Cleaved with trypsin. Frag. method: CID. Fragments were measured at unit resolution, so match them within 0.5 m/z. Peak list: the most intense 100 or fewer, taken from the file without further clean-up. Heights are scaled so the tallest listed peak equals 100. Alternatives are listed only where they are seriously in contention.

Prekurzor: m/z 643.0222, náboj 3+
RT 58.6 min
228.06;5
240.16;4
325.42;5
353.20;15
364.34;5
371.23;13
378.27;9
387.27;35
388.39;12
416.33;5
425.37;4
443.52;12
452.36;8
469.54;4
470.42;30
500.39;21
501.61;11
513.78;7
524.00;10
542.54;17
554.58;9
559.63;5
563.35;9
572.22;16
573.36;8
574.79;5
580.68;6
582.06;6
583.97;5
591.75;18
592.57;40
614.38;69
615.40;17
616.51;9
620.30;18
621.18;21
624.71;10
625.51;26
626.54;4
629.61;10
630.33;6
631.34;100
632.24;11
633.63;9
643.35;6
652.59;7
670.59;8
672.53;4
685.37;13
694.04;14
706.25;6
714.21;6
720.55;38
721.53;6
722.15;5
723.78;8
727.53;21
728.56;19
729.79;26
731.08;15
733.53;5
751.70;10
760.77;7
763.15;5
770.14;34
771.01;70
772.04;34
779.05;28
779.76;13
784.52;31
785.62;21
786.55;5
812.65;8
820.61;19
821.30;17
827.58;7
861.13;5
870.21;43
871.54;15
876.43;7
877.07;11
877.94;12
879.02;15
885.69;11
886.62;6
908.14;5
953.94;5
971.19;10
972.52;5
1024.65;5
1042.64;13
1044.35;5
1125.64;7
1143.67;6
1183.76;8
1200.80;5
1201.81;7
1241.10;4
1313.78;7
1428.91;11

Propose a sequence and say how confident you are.
VASIVAEGDEATGINIVLR, near certain

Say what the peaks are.
b3-H2O = 240.16 | b4-H2O = 353.20 | b4 = 371.23 | y3 = 387.27 | y3 isotope = 388.39 | y8^2 = 443.52 | b5-H2O = 452.36 | b5 = 470.42 | y4 = 500.39 | b12-H2O^2 = 563.35 | b12^2 = 572.22 | y5 = 614.38 | y5 isotope = 615.40 | y12^2 = 629.61 | y13^2 = 694.04 | y14-H2O^2 = 720.55 | y6 = 727.53 | y14^2 = 729.79 | b16^2 = 771.01 | y15^2 = 779.05 | y7 = 784.52 | b17^2 = 820.61 | y17-H2O^2 = 870.21 | b18^2 = 877.07 | y17^2 = 879.02 | y8 = 885.69 | y8 isotope = 886.62 | b11 = 1042.64 | b12-H2O = 1125.64 | b12 = 1143.67 | b14 = 1313.78

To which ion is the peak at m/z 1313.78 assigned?
m/z 1313.78 is labelled b14, which refers to the first 14 residues (VASIVAEGDEATGI), charge 1+.